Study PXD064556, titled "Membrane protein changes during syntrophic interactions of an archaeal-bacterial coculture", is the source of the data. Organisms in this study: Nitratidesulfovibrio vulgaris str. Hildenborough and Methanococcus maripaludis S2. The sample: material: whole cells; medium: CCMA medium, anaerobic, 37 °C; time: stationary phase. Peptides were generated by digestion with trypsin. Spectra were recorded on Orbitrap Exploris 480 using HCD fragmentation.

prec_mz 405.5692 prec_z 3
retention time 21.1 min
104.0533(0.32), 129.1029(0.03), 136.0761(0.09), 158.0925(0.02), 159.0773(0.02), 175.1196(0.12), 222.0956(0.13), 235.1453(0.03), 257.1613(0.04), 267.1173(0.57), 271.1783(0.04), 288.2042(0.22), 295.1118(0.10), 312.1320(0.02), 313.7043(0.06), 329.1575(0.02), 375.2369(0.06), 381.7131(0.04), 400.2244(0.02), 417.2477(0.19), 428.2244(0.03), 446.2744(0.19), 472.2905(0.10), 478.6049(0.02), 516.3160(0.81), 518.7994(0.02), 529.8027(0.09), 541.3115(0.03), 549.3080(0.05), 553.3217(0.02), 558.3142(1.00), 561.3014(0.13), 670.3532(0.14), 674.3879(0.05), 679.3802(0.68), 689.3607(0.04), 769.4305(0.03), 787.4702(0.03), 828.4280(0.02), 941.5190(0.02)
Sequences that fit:
1) VGDRILDASLR (99%)
Error: +6.5 ppm | Bond coverage: 10 of 10 | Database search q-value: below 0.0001 | From protein: ATP synthase subunit delta (atpH, Q72E01)
Explained peaks:
mz,ion
175.1196,y1
288.2042,y2
375.2369,y3
446.2744,y4
561.3014,y5
674.3879,y6
787.4702,y7
472.2905,y8++
529.8027,y9++
558.3142,y10++
428.2244,b4
541.3115,b5
769.4305,b7
158.0925,y1-NH3
271.1783,y2-NH3
549.3080,y10-H2O++
129.1029,a2
329.1575,int GDR